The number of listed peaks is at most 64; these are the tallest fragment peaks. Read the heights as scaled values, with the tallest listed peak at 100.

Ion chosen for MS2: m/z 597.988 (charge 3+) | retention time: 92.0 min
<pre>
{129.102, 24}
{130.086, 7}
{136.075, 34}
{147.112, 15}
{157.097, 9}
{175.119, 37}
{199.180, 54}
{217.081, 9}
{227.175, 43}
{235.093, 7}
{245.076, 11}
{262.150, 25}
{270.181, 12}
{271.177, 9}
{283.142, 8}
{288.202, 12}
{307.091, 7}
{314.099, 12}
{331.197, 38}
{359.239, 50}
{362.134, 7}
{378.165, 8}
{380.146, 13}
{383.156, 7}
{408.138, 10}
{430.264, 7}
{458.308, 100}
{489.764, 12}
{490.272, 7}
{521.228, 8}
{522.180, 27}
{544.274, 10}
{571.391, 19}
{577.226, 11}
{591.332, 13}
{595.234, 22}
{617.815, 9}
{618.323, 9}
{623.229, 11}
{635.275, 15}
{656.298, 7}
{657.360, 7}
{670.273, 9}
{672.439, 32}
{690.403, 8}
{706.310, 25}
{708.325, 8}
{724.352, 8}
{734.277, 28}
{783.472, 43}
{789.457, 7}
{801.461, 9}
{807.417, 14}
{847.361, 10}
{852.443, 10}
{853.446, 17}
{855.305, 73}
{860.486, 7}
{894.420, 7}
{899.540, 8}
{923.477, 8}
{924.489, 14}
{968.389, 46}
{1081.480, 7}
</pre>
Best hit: KENTALQTVDYVVPSK 0.90
Formula: C79H130N20O27
Intensity explained: 14%
Cleavages seen: 6 of 15
Protein: tRNA-dihydrouridine(20) synthase [NAD(P)+] (SMM1, P53720)
Measured neutral mass: 1790.942 Da
What each peak is: 129.10 y1-H2O, 130.09 y1-NH3, 136.08 immonium Y, 147.11 y1, 157.10 y3-H2O++, 331.20 y3, 430.26 y4, 544.27 b5, 657.36 b6, 807.42 y7

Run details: Taxon: Saccharomyces cerevisiae. Conditions of this sample: material: whole cell lysate, affinity pulldown eluate; medium: YPD; time: mid-exponential phase. Protein cleavage by trypsin. Instrument used: Q Exactive.